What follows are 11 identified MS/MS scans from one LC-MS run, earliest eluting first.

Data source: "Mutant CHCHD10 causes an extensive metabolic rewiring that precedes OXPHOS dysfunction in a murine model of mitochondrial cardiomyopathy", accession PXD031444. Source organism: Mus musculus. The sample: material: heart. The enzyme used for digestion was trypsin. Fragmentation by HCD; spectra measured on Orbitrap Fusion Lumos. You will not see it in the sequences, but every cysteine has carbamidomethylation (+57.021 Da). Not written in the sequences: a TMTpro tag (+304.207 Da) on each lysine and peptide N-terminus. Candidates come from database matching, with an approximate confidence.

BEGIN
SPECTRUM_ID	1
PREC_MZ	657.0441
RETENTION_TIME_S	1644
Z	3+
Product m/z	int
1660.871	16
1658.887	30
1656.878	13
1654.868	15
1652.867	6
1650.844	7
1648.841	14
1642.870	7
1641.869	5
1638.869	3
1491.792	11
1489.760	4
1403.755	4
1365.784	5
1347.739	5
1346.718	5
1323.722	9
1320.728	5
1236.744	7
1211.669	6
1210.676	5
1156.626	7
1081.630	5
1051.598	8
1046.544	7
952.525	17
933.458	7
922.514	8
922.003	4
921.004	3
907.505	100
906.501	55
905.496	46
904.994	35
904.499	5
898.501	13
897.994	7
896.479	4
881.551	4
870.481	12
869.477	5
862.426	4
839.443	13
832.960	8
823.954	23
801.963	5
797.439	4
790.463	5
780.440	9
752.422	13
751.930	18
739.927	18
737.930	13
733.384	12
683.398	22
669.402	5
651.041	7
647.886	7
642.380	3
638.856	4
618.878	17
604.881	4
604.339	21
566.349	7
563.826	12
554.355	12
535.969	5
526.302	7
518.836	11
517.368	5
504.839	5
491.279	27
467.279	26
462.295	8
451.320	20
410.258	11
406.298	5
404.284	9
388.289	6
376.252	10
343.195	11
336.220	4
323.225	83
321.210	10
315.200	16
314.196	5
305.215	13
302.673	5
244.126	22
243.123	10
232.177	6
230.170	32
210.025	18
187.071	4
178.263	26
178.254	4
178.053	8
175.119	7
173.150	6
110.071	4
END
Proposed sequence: LQEKEECLRR (high)
Matched intensity: 13%
Protein: Myosin phosphatase Rho-interacting protein (Mprip, Q5SWZ5)
Fragment matches: [(683.398, "b(6) 2+"), (604.339, "y(4)"), (618.878, "b(5) 2+"), (305.215, "cleaved tag"), (898.501, "b(9) 2+ iso1"), (554.355, "b(4) 2+"), (733.384, "y(5)"), (175.119, "y(1)"), (897.994, "b(9) 2+"), (651.041, "precursor-H2O 3+"), (1236.744, "b(5)"), (314.196, "y(2)-NH3"), (302.673, "y(4) 2+"), (1365.784, "b(6)"), (862.426, "y(6)"), (638.856, "y(7)-H2O 2+"), (1638.869, "b(8)")]

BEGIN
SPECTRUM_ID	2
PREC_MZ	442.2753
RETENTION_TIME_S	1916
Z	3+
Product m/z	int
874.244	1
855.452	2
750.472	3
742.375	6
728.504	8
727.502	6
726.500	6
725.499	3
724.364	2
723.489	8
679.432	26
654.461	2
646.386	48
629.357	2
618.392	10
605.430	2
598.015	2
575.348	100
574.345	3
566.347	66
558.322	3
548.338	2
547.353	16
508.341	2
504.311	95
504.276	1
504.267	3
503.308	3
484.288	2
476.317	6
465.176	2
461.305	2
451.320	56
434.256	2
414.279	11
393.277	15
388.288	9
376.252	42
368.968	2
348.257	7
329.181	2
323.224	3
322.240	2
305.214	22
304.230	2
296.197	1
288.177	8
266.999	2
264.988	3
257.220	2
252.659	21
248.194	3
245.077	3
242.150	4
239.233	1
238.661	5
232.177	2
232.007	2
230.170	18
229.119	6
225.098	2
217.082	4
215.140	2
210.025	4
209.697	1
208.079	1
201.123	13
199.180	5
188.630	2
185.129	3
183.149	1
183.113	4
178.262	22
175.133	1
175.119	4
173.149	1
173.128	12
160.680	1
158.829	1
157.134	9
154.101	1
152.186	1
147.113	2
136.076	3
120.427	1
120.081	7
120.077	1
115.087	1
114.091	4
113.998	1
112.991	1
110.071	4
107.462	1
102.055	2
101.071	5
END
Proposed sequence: AQAALDK (very high)
Matched intensity: 65%
Protein: Laminin subunit beta-2 (Lamb2, Q61292)
Fragment matches: [(575.348, "b(3)"), (504.311, "b(2)"), (566.347, "y(2)"), (451.320, "y(1)"), (646.386, "b(4)"), (376.252, "b(1)"), (679.432, "y(3)"), (305.214, "cleaved tag"), (547.353, "a(3)"), (201.123, "internal-LD-CO"), (618.392, "a(4)"), (157.134, "internal-AL-CO"), (348.257, "a(1)"), (476.317, "a(2)"), (229.119, "internal-LD"), (101.071, "imm(Q)"), (558.322, "b(3)-NH3"), (185.129, "internal-AL"), (750.472, "y(4)"), (629.357, "b(4)-NH3"), (548.338, "y(2)-H2O")]

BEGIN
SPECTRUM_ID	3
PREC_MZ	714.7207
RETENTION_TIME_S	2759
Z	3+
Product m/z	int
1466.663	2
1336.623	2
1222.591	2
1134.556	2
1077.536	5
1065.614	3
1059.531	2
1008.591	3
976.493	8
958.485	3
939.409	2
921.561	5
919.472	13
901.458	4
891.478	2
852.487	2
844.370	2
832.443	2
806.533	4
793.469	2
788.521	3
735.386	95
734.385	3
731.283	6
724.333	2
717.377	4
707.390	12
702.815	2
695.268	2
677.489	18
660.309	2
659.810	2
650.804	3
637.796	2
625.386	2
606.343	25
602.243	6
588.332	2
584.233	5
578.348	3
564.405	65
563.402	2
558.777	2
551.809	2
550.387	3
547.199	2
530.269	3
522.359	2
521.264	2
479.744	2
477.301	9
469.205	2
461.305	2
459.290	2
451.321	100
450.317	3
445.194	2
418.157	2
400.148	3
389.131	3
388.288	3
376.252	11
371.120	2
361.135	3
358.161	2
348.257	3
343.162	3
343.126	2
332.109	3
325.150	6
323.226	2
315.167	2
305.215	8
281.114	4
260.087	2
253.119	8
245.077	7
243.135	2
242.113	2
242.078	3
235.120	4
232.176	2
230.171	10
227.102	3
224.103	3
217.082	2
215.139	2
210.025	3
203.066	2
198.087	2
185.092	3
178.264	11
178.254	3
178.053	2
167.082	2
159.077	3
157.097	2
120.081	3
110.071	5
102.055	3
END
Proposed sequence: ATEEPSGTGSDELIK (very high)
Matched intensity: 75%
Protein: Caveolae-associated protein 1 (Cavin1, O54724)
Fragment matches: [(451.321, "y(1)"), (735.386, "b(4)"), (564.405, "y(2)"), (606.343, "b(3)"), (677.489, "y(3)"), (919.472, "b(6)"), (707.390, "a(4)"), (376.252, "b(1)"), (477.301, "b(2)"), (305.215, "cleaved tag"), (976.493, "b(7)"), (245.077, "internal-DE"), (1077.536, "b(8)"), (921.561, "y(5)"), (806.533, "y(4)"), (717.377, "b(4)-H2O"), (901.458, "b(6)-H2O"), (185.092, "internal-PS"), (224.103, "internal-PSG-H2O"), (343.162, "internal-PSGT"), (159.077, "internal-GT"), (332.109, "internal-SDE"), (788.521, "y(4)-H2O"), (102.055, "imm(E)"), (958.485, "b(7)-H2O"), (1008.591, "y(6)"), (389.131, "internal-GSDE"), (361.135, "internal-TGSD"), (227.102, "internal-EP"), (242.078, "internal-GSD-H2O"), (348.257, "a(1)"), (1065.614, "y(7)"), (578.348, "a(3)"), (891.478, "a(6)"), (1059.531, "b(8)-H2O"), (832.443, "b(5)"), (358.161, "internal-DEL"), (260.087, "internal-GSD"), (203.066, "internal-SD"), (1336.623, "b(11)"), (167.082, "internal-PS-H2O"), (1134.556, "b(9)"), (242.113, "internal-PSG"), (459.290, "b(2)-H2O"), (243.135, "internal-EL"), (157.097, "internal-PS-CO"), (588.332, "b(3)-H2O"), (215.139, "internal-EL-CO"), (217.082, "internal-DE-CO"), (445.194, "internal-SDEL")]

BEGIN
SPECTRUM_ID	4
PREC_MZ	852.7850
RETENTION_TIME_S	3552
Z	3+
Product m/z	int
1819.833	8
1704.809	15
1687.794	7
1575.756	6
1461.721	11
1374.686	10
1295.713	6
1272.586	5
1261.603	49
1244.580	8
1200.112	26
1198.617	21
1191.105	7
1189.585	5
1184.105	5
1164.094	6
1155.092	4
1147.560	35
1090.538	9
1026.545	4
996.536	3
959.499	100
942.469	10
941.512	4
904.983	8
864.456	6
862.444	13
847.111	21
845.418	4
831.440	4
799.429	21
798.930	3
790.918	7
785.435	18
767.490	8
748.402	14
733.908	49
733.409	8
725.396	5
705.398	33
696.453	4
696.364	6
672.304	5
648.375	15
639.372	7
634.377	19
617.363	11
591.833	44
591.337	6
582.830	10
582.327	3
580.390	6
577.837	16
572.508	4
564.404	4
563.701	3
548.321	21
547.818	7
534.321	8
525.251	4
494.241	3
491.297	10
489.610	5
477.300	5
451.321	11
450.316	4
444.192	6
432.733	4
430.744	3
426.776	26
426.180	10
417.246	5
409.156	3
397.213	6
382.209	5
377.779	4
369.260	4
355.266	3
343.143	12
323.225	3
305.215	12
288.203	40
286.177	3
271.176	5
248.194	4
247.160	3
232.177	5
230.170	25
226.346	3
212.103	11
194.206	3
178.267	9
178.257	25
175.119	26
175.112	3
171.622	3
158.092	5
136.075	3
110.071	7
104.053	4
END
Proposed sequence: KDENSINGMPNMTVELR (very high)
Matched intensity: 64%
Protein: Glycogen debranching enzyme (Agl, F8VPN4)
Fragment matches: [(959.499, "y(8)"), (1261.603, "y(11)"), (733.908, "b(8) 2+"), (591.833, "b(5) 2+"), (288.203, "y(2)"), (1147.560, "y(10)"), (705.398, "b(7) 2+"), (426.776, "b(2) 2+"), (175.119, "y(1)"), (847.111, "precursor-NH3 3+"), (799.429, "b(9) 2+"), (548.321, "b(4) 2+"), (1704.809, "y(15)"), (648.375, "b(6) 2+"), (748.402, "y(6)"), (862.444, "y(7)"), (305.215, "cleaved tag"), (343.143, "internal-MPN"), (617.363, "y(5)"), (1461.721, "y(13)"), (212.103, "internal-PN"), (491.297, "b(3) 2+"), (582.830, "b(5)-H2O 2+"), (1374.686, "y(12)"), (942.469, "y(8)-NH3"), (1090.538, "y(9)"), (1819.833, "y(16)"), (1244.580, "y(11)-NH3"), (904.983, "b(11) 2+"), (639.372, "b(6)-H2O 2+"), (790.918, "b(9)-NH3 2+"), (444.192, "internal-PNMT"), (1575.756, "y(14)"), (725.396, "b(8)-NH3 2+"), (271.176, "y(2)-NH3"), (672.304, "internal-PNMTVE"), (417.246, "y(3)"), (158.092, "y(1)-NH3"), (104.053, "imm(M)"), (369.260, "b(1) 2+"), (845.418, "y(7)-NH3")]

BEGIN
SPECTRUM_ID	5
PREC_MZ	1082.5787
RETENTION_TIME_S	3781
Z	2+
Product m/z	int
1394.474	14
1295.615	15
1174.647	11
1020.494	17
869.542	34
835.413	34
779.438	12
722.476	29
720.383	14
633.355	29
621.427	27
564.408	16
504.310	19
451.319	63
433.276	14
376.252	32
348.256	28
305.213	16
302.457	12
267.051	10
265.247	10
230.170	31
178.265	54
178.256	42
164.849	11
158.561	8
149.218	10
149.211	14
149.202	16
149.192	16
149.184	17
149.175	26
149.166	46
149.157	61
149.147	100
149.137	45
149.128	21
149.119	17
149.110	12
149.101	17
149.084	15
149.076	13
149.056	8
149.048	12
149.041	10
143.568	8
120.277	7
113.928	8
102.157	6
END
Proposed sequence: AGAESDGQFQFTGIK (very high)
Matched intensity: 35%
Protein: ATP synthase F(0) complex subunit k, mitochondrial (Atp5mk, Q78IK2)
Fragment matches: [(451.319, "y(1)"), (835.413, "b(6)"), (869.542, "y(5)"), (376.252, "b(1)"), (633.355, "b(4)"), (722.476, "y(4)"), (348.256, "a(1)"), (621.427, "y(3)"), (504.310, "b(3)"), (1020.494, "b(8)"), (305.213, "cleaved tag"), (564.408, "y(2)"), (1295.615, "b(10)"), (720.383, "b(5)"), (433.276, "b(2)")]

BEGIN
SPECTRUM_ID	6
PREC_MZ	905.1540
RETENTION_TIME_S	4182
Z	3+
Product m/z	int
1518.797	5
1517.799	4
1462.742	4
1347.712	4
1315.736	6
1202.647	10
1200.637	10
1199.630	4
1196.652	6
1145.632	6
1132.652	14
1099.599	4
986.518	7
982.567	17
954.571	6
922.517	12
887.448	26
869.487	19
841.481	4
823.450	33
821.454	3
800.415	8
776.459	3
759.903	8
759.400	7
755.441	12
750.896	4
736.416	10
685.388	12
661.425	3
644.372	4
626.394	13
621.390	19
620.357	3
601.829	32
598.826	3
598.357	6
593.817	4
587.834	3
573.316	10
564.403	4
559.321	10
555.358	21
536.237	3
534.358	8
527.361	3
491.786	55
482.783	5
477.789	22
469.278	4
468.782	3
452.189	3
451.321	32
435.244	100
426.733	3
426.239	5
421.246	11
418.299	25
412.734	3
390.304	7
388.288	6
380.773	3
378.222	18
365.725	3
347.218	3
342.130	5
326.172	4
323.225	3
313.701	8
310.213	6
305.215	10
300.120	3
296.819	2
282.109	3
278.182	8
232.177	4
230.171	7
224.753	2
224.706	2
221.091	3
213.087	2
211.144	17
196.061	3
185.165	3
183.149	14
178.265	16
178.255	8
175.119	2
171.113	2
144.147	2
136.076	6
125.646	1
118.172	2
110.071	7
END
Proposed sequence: IHAENLYGISDPLVSDSM(+15.99)K (very high)
Matched intensity: 79%
Protein: Titin (Ttn, A2ASS6)
Fragment matches: [(435.244, "b(5) 2+"), (491.786, "b(6) 2+"), (823.450, "y(5)-CH4SO"), (601.829, "b(8) 2+"), (451.321, "y(1)"), (887.448, "y(5)"), (418.299, "b(1)"), (555.358, "b(2)"), (621.390, "y(3)-CH4SO"), (869.487, "b(5)"), (378.222, "b(4) 2+"), (211.144, "internal-PL"), (982.567, "b(6)"), (183.149, "internal-PL-CO"), (1132.652, "y(8)-CH4SO"), (626.394, "b(3)"), (685.388, "y(3)"), (922.517, "y(6)-CH4SO"), (755.441, "b(4)"), (1202.647, "b(8)"), (573.316, "b(7) 2+"), (305.215, "cleaved tag"), (736.416, "y(4)-CH4SO"), (759.903, "b(11) 2+ iso1"), (800.415, "y(4)"), (534.358, "y(2)-CH4SO"), (278.182, "b(2) 2+"), (313.701, "b(3) 2+"), (110.071, "imm(H)"), (986.518, "y(6)"), (759.400, "b(11) 2+"), (390.304, "a(1)"), (1196.652, "y(8)"), (1315.736, "b(9)"), (1145.632, "b(7)"), (954.571, "a(6)"), (136.076, "imm(Y)"), (310.213, "internal-PLV"), (598.357, "y(2)"), (1518.797, "b(11) iso1"), (482.783, "b(6)-H2O 2+"), (426.239, "b(5)-H2O 2+"), (326.172, "internal-DPL"), (1099.599, "y(7)"), (841.481, "a(5)"), (1517.799, "b(11)"), (527.361, "a(2)"), (598.826, "y(8) 2+"), (282.109, "internal-SDP-H2O"), (426.733, "b(5)-NH3 2+"), (300.120, "internal-SDP"), (221.091, "internal-YG"), (452.189, "internal-HAEN"), (213.087, "internal-DP"), (171.113, "internal-GI")]

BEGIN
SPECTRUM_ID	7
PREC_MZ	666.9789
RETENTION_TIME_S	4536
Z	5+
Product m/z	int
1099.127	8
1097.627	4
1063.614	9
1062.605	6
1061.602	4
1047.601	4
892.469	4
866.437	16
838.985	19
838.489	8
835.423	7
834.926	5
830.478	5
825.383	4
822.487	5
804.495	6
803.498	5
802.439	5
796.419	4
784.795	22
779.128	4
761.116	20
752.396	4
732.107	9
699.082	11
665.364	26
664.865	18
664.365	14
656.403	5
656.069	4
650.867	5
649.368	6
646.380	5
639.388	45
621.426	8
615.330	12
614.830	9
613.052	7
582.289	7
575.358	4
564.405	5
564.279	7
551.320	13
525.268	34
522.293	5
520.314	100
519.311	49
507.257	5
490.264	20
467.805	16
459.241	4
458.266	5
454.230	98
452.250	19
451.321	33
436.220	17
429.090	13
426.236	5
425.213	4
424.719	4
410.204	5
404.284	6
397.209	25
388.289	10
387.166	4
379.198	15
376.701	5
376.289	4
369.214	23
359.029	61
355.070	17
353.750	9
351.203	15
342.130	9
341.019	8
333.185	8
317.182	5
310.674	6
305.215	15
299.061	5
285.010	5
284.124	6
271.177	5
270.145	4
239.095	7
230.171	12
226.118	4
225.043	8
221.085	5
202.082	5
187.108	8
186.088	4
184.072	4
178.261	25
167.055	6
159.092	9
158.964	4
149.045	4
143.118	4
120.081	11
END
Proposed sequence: M(+15.99)VNSNLASVEELKEIDVEVRK (high)
Matched intensity: 20%
Protein: Pyruvate dehydrogenase E1 component subunit alpha, somatic form, mitochondrial (Pdha1, P35486)
Fragment matches: [(451.321, "y(1)"), (665.364, "b(3)"), (784.795, "y(15) 3+"), (761.116, "y(14) 3+"), (452.250, "b(1)"), (467.805, "y(5) 2+"), (866.437, "b(5)"), (305.215, "cleaved tag"), (551.320, "b(2)"), (699.082, "y(12) 3+"), (732.107, "y(13) 3+"), (353.750, "y(3) 2+"), (613.052, "y(10) 3+"), (822.487, "y(16) 3+"), (656.403, "y(11) 3+ iso1"), (802.439, "b(5)-CH4SO"), (646.380, "y(8) 2+"), (575.358, "y(9) 3+"), (752.396, "b(4)"), (656.069, "y(11) 3+")]

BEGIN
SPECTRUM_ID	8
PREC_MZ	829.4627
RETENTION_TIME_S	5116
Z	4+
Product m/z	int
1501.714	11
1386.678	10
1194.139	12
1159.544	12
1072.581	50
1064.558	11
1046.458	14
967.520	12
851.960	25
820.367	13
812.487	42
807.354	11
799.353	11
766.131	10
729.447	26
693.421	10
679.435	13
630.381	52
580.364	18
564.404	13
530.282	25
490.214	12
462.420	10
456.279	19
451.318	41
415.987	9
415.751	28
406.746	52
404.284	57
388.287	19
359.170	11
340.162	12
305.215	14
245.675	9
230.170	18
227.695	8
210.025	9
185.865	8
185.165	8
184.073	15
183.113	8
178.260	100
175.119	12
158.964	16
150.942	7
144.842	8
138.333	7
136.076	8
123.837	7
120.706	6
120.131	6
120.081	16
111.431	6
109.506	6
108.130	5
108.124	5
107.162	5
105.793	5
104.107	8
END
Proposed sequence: VPEVTVLEPLKDVQLSEGQDAHFR (high)
Matched intensity: 35%
Protein: Obscurin (Obscn, A2AAJ9)
Fragment matches: [(404.284, "b(1)"), (630.381, "b(3)"), (1072.581, "y(16) 2+"), (812.487, "b(5)-H2O"), (729.447, "b(4)"), (530.282, "y(4)"), (120.081, "imm(F)"), (1046.458, "y(9)"), (305.215, "cleaved tag"), (967.520, "y(14) 2+"), (1159.544, "y(10)"), (175.119, "y(1)"), (1501.714, "y(13)"), (1386.678, "y(12)")]

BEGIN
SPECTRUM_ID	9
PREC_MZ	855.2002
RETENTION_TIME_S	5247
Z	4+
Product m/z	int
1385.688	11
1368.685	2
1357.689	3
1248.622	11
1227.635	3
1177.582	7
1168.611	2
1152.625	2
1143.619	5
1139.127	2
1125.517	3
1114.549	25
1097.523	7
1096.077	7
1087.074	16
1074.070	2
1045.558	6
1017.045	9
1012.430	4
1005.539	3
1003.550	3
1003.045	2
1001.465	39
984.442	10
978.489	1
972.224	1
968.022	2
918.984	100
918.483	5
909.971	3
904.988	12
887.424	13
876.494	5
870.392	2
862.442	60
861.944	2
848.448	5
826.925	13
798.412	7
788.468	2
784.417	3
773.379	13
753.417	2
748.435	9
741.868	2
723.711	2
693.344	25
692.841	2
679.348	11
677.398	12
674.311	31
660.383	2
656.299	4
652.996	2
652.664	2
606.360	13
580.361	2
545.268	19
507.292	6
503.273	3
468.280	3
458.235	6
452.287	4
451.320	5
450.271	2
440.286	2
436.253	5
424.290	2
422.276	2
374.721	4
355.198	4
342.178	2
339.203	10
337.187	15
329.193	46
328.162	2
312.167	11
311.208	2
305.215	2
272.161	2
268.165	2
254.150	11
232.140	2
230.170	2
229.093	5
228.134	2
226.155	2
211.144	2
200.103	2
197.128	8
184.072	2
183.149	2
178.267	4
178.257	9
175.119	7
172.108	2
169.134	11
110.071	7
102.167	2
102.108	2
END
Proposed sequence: MAVAAQEGDAHPLGALPVGTLINNVESEPGR (very high)
Matched intensity: 83%
Protein: Large ribosomal subunit protein uL2m (Mrpl2, Q9D773)
Fragment matches: [(918.984, "b(16) 2+"), (862.442, "b(15) 2+"), (329.193, "y(3)"), (1001.465, "y(9)"), (674.311, "y(6)"), (1114.549, "y(10)"), (693.344, "b(11) 2+"), (545.268, "y(5)"), (1087.074, "b(20)-H2O 2+"), (773.379, "y(7)"), (606.360, "b(3)"), (887.424, "y(8)"), (826.925, "b(14) 2+"), (677.398, "b(4)"), (169.134, "internal-PV-CO"), (1385.688, "b(11)"), (1248.622, "b(10)"), (312.167, "y(3)-NH3"), (254.150, "internal-PVG"), (984.442, "y(9)-NH3"), (339.203, "internal-PLGA"), (1017.045, "b(18) 2+"), (748.435, "b(5)"), (197.128, "internal-PV"), (110.071, "imm(H)"), (798.412, "b(13) 2+"), (1177.582, "b(9)"), (175.119, "y(1)"), (1096.077, "b(20) 2+"), (1097.523, "y(10)-NH3"), (1045.558, "b(19) 2+"), (507.292, "b(2)"), (458.235, "y(4)"), (876.494, "b(6)"), (229.093, "internal-NN"), (436.253, "b(1)"), (1143.619, "b(21)-H2O 2+"), (656.299, "y(6)-H2O"), (452.287, "internal-PLGAL"), (355.198, "internal-PVGT"), (1005.539, "b(7)"), (1227.635, "y(11)"), (1357.689, "a(11)"), (468.280, "internal-PVGTL"), (909.971, "b(16)-H2O 2+"), (328.162, "internal-NNV"), (870.392, "y(8)-NH3"), (1152.625, "b(21) 2+"), (741.868, "b(12) 2+"), (342.178, "internal-INN"), (232.140, "y(2)"), (183.149, "internal-PL-CO"), (1368.685, "y(13)-NH3"), (211.144, "internal-PL"), (228.134, "internal-IN"), (200.103, "internal-AQ"), (305.215, "cleaved tag"), (272.161, "internal-GTL"), (268.165, "internal-PLG"), (172.108, "internal-AQ-CO")]

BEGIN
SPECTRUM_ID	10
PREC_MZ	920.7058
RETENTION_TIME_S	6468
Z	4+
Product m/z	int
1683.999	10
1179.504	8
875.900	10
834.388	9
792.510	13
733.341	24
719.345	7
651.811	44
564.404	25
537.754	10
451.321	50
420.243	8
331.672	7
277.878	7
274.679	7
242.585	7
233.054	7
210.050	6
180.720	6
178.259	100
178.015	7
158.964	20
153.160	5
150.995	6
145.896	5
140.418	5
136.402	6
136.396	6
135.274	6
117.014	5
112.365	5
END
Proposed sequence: DHSVDESLDYMATWNMSMLQTQDIIK (high)
Matched intensity: 44%
Protein: Delta(3,5)-Delta(2,4)-dienoyl-CoA isomerase, mitochondrial (Ech1, O35459)
Fragment matches: [(451.321, "y(1)"), (651.811, "b(9) 2+"), (564.404, "y(2)"), (733.341, "b(10) 2+"), (792.510, "y(4)"), (537.754, "b(7) 2+"), (875.900, "b(13)-H2O 2+"), (834.388, "b(12) 2+"), (420.243, "b(1)")]

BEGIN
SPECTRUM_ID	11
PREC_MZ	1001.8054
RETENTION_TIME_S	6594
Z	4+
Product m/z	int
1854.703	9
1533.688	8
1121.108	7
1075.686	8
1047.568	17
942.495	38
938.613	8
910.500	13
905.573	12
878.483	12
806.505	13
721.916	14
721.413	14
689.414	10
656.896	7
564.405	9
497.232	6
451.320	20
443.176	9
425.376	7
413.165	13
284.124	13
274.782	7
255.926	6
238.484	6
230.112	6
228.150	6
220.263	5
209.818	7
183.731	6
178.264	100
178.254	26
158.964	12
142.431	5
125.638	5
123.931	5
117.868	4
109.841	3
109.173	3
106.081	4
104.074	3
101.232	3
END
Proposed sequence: KM(+15.99)DVTIEPSEEPLFPADELYGIVGANLK (high)
Matched intensity: 40%
Protein: Methylcrotonoyl-CoA carboxylase beta chain, mitochondrial (Mccc2, Q3ULD5)
Fragment matches: [(942.495, "b(11) 2+"), (451.320, "y(1)"), (1047.568, "b(13) 2+"), (721.916, "b(7) 2+ iso1"), (721.413, "b(7) 2+"), (413.165, "internal-PADE"), (284.124, "internal-PAD"), (806.505, "y(5)"), (905.573, "y(6)"), (564.405, "y(2)"), (443.176, "internal-EPSE"), (1075.686, "y(8)"), (656.896, "b(6) 2+"), (1121.108, "b(14) 2+")]